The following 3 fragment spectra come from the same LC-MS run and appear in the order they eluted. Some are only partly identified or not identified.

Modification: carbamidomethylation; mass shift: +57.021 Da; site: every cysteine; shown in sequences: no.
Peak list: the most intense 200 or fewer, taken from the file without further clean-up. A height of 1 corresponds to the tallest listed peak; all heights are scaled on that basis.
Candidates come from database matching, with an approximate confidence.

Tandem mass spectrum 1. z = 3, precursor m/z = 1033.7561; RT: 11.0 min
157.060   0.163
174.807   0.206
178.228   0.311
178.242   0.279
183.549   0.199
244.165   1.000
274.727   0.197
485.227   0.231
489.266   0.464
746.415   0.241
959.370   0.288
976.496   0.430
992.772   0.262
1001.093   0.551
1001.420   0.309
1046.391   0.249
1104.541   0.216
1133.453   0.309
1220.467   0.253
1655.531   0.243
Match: [Acetyl]-SDDDS[Phospho]RASTSSSSSSSSNQQTEKEGSTPK (prob. 25%); [Acetyl]-S[Phospho]DDDSRASTSSSSSSSSNQQTEKEGSTPK (prob. 20%); [Acetyl]-SDDDSRAS[Phospho]TSSSSSSSSNQQTEKEGSTPK (prob. 15%); [Acetyl]-SDDDSRAST[Phospho]SSSSSSSSNQQTEKEGSTPK (prob. 5%); anything else (prob. 35%)
Precursor neutral mass: 3098.246 Da
Fragment annotation (top candidate): 244.165 [y(2)] | 489.266 [y(5)] | 976.496 [y(9)] | 1104.541 [y(10)] | 959.370 [b(9)-98] | 1046.391 [b(10)-98] | 1220.467 [b(12)-98] | 1001.093 [parent-98(3+)] | 1001.420 [parent-98(3+) iso1]

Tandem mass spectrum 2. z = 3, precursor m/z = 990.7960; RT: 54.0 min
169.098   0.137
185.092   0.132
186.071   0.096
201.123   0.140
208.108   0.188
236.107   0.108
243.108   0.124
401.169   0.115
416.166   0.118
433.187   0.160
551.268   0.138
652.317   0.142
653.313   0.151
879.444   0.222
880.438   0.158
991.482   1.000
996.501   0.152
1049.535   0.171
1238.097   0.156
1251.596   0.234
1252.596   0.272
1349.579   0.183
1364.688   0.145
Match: QNSS[Phospho]PPSSLNKNNSAIDSGINLTTDTSK (prob. 45%); QNS[Phospho]SPPSSLNKNNSAIDSGINLTTDTSK (prob. 10%); QNSSPPS[Phospho]SLNKNNSAIDSGINLTTDTSK (prob. 10%); QNSSPPSS[Phospho]LNKNNSAIDSGINLTTDTSK (prob. 10%); anything else (prob. 25%)
Precursor neutral mass: 2969.366 Da
Fragment annotation (top candidate): 551.268 [y(5)] | 652.317 [y(6)] | 879.444 [y(8)] | 1049.535 [y(10)] | 1251.596 [y(12)] | 1364.688 [y(13)] | 243.108 [b(2)] | 433.187 [y(4)-17] | 185.092 [int PS] | 201.123 [int SL] | 1252.596 [y(12) iso1]

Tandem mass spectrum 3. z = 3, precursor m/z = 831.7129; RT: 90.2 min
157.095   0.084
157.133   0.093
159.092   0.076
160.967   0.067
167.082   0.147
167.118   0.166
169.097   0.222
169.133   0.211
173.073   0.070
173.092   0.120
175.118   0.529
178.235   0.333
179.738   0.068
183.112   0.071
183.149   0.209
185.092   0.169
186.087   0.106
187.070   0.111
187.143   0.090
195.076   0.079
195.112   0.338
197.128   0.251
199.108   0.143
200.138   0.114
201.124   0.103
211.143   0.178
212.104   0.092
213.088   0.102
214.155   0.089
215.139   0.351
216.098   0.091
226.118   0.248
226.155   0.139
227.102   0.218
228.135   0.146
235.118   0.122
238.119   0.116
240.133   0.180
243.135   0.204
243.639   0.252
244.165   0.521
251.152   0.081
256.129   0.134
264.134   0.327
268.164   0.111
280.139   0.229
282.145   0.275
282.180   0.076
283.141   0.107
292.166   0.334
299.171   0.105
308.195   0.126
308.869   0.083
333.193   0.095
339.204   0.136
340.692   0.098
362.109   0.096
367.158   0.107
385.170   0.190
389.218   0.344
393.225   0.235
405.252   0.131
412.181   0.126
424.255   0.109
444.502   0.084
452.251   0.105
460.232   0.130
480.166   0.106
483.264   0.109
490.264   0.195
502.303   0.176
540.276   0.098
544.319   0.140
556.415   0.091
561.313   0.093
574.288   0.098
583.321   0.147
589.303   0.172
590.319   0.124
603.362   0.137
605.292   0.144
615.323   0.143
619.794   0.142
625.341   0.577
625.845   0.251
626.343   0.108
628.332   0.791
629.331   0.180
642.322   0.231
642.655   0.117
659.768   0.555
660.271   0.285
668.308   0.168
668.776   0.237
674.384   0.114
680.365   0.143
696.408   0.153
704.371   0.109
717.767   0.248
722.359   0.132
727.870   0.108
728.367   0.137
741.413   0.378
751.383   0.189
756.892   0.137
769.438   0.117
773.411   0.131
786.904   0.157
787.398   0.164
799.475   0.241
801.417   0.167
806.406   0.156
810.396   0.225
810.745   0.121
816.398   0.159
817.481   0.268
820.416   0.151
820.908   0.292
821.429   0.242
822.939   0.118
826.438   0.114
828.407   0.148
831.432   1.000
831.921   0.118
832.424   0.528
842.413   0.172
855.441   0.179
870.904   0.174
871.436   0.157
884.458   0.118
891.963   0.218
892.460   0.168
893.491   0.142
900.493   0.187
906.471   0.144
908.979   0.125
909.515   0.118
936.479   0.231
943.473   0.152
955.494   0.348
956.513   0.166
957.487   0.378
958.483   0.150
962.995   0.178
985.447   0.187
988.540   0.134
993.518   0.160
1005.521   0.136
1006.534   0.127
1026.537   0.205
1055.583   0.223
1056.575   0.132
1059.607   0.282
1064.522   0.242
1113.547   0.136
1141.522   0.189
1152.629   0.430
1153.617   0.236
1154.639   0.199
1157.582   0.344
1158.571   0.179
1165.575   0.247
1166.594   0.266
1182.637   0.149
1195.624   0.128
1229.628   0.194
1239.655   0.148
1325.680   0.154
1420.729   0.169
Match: AAHLPLLTIEPPSDS[Phospho]S[Phospho]VDLSDR (prob. 45%); AAHLPLLTIEPPS[Phospho]DS[Phospho]SVDLSDR (prob. 25%); AAHLPLLTIEPPS[Phospho]DSS[Phospho]VDLSDR (prob. 20%)
Precursor neutral mass: 2492.117 Da
Fragment annotation (top candidate): 175.118 [y(1)] | 490.264 [y(4)] | 605.292 [y(5)] | 704.371 [y(6)] | 717.767 [y(12)(2+)] | 280.139 [b(3)] | 393.225 [b(4)] | 603.362 [b(6)] | 817.481 [b(8)] | 1059.607 [b(10)] | 668.776 [y(12)-98(2+)] | 799.475 [b(8)-18]

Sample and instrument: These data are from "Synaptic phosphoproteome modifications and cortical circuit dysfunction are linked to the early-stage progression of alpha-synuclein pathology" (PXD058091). Sample species: Mus musculus. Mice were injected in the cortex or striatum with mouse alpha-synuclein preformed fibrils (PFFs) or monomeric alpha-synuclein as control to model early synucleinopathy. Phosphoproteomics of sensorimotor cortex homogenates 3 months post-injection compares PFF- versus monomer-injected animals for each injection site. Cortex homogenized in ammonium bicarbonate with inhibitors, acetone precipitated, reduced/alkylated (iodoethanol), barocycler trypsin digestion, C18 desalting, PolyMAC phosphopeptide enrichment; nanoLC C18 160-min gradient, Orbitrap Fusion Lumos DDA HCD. Sample conditions: strain: C57; material: sensorimotor cortex homogenate; treatment: alpha-synuclein preformed fibrils; time: 3 months post-injection; extract: phosphopeptide enrichment (PolyMAC). Proteins were cut into peptides with trypsin. Instrument = Orbitrap Fusion Lumos; fragmentation = HCD.